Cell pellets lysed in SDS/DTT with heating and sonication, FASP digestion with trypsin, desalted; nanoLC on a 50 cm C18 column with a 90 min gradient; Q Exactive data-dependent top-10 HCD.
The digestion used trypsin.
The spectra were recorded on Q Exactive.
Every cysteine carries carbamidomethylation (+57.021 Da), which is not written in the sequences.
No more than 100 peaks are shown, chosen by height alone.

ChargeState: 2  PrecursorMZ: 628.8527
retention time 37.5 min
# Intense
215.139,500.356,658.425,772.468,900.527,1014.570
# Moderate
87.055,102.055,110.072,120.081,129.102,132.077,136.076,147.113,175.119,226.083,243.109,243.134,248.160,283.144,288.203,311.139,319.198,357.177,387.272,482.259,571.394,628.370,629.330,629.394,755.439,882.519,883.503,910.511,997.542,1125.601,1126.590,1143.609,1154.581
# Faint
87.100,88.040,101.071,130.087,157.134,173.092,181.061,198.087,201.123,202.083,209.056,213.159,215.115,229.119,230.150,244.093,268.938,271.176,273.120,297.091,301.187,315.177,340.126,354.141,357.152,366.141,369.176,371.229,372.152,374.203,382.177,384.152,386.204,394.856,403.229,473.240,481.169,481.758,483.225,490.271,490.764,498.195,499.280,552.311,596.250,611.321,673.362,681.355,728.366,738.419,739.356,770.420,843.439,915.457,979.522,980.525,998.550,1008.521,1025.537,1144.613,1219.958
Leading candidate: IENQNSALVLR
Posterior probability: 99%
Not ruled out: none
Calculated mass: 1255.6884 Da
Share of listed intensity explained: 72%
Bond coverage: 10 of 10
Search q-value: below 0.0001
From protein: Uncharacterized protein (FUT82_15435, A0A0B7GUU1)
Residues: 370-380
Neutral mass: 1255.691 Da
Order taken from the database: none
What each peak is:
mz,ion
87.06,immonium N
101.07,immonium Q
102.06,immonium E
175.12,y(1)
202.08,NS internal
213.16,LV internal
215.12,NQ-28 internal
215.14,a(2)
226.08,EN-18 internal
243.11,NQ internal
243.13,b(2)
244.09,EN internal
271.18,y(2)-17
273.12,NSA internal
288.20,y(2)
354.14,ENQ-18 internal
357.15,NQN internal
357.18,b(3)
371.23,SALV internal
372.15,ENQ internal
386.20,NSAL internal
387.27,y(3)
499.28,y(9)-17^2+
500.36,y(4)
571.39,y(5)
658.43,y(6)
755.44,y(7)-17
772.47,y(7)
882.52,y(8)-18
883.50,y(8)-17
900.53,y(8)
997.54,y(9)-17
998.55,y(9)-17 M+1
1014.57,y(9)
1125.60,y(10)-18
1126.59,y(10)-17
1143.61,y(10)
1144.61,y(10) M+1